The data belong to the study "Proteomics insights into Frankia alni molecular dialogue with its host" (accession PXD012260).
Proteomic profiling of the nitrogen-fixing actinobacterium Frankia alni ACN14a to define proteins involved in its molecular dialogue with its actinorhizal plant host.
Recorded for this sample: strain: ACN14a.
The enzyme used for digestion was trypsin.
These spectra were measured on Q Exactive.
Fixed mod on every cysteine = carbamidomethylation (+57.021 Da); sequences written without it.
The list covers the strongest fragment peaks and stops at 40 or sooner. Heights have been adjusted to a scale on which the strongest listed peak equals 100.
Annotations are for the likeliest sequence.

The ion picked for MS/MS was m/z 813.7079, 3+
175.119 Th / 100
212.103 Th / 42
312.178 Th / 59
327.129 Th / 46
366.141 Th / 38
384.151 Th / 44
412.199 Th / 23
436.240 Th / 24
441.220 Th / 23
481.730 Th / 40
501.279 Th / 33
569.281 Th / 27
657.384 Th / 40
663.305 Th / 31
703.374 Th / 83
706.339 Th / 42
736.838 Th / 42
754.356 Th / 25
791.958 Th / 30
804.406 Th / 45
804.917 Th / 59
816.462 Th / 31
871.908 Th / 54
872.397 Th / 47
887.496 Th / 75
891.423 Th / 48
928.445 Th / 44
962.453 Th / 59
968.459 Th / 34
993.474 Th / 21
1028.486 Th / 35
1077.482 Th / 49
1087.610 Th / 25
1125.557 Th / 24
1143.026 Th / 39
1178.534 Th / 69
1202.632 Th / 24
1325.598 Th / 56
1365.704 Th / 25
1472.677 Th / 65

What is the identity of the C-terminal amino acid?
Arginine, written R.

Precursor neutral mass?
2438.102 Da, obtained as 3 × (m/z − 1.00728).

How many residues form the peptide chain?
Peptide length = 23 residues.

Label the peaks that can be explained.
175.12: y1; 212.10: b3; 312.18: y2; 327.13: int PGGD; 366.14: b5-H2O; 384.15: b5; 441.22: y3; 481.73: y8^2+; 569.28: y4; 663.31: y11^2+; 706.34: y5; 736.84: y12^2+; 871.91: y15^2+; 891.42: y7; 928.45: y16^2+; 962.45: y8; 1028.49: y18^2+; 1077.48: y9; 1143.03: y21^2+; 1178.53: y10; 1325.60: y11; 1472.68: y12

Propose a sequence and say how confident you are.
GPGGDAELNGVFFTDAGQHQEHR [99%]